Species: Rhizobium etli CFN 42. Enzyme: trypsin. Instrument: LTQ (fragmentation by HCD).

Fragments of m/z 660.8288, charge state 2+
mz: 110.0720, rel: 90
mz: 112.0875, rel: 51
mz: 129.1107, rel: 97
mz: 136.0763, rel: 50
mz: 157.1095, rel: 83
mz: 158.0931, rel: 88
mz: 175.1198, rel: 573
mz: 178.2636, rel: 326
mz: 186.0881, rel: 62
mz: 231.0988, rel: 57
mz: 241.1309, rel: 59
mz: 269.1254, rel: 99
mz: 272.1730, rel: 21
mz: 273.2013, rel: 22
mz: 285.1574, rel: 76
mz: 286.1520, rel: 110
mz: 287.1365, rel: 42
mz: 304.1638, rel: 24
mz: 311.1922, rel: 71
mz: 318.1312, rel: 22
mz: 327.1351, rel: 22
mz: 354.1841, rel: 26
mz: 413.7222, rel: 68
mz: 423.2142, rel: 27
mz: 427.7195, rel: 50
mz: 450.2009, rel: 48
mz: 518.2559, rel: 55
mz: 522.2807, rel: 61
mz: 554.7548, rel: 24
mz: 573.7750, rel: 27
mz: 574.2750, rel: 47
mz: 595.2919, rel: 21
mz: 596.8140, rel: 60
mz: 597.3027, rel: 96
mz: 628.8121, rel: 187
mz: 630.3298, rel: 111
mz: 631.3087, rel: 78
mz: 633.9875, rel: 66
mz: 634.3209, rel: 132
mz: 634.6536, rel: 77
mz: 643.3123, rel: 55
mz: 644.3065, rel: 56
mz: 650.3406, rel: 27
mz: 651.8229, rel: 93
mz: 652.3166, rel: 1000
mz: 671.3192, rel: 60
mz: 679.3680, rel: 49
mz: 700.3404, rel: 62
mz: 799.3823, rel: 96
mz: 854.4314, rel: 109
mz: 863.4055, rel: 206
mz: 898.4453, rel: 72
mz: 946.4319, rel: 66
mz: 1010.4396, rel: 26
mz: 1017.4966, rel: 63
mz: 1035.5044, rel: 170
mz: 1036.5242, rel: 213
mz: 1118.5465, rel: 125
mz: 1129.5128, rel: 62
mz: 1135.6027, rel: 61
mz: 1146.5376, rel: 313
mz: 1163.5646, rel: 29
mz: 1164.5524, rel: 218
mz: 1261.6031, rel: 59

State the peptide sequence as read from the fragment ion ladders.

Taking the precursor at m/z 660.8288 with its charge of 2+, we get a neutral mass of 1319.643 Da.

Series: y; read from: C-terminus; start: water plus a proton (19.018):
y1 175.1198: +156.1020 = R
y2 304.1638: +129.0440 = E
y ion 671.3192: +367.1554 = a gap of unknown composition
y ion 799.3823: +128.0631 = Q
y ion 898.4453: +99.0630 = V
y ion 1035.5044: +137.0591 = H
y ion 1164.5524: +129.0480 = E
Subtract the last y ion from the whole peptide (MH+): 156.10 = R

b-ion series, N-terminus onward, starting at 1.007 (a proton):
b2 286.1520: +285.1447 = a gap (could be E + R, or V + W, in either order)
b3 423.2142: +137.0622 = H
b4 522.2807: +99.0665 = V
b5 650.3406: +128.0599 = Q
b7 854.4314: +204.0908 = a gap (could be F + G, in either order)
b8 1017.4966: +163.0652 = Y
b9 1146.5376: +129.0410 = E
From the last b ion up to MH+ less water: 156.10 = R

That gives REHVQ[204.0908 Da]YER; these steps do not settle the rest.

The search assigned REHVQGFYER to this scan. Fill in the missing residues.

204.0908 = GF (calculated 204.090)
Its calculated mass is 1319.637 Da, and the precursor gives 1319.643.

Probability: 99%
Ion assignments: Imm-H 110.0720 | Imm-R-NH3 112.0875 | Imm-Y 136.0763 | y1-H2O 157.1095 | y1-NH3 158.0931 | y1 175.1198 | int(QG) 186.0881 | b2-NH3 269.1254 | int(VQG) 285.1574 | b2 286.1520 | y2-NH3 287.1365 | y2 304.1638 | b6 2+ 354.1841 | b3 423.2142 | b7 2+ 427.7195 | y3-NH3 450.2009 | y8 2+ 518.2559 | b4 522.2807 | b9 2+ 573.7750 | b5 650.3406 | prec-H2O 2+ 651.8229 | prec-NH3 2+ 652.3166 | y5 671.3192 | y6 799.3823 | b7 854.4314 | y7 898.4453 | b8 1017.4966 | y8 1035.5044 | a9 1118.5465 | b9-NH3 1129.5128 | b9 1146.5376 | y9 1164.5524